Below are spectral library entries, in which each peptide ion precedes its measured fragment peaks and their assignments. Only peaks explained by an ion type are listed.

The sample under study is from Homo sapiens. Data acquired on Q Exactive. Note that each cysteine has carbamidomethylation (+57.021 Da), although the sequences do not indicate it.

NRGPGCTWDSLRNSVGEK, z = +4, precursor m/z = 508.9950
552.788, 100 y10++
482.248, 85 b5
645.830, 72 y11++
696.351, 52 y12++
328.175, 51 b3
495.276, 44 y9++
159.093, 38 imm W
147.113, 34 y1
642.278, 30 b6
333.177, 28 y3
743.326, 18 b7
260.140, 18 y5++
271.151, 10 b2
772.386, 8 y7-NH3
241.628, 8 b5++
1104.568, 8 y10
989.532, 7 y9
637.317, 7 y11-NH3++
715.340, 6 a7
276.156, 6 y2
254.126, 6 b2-NH3
543.786, 6 y10-H2O++
725.318, 5 b7-H2O
288.135, 5 internal TW
212.104, 4 internal GPG
155.082, 4 internal GP
Confidence in the match: 99%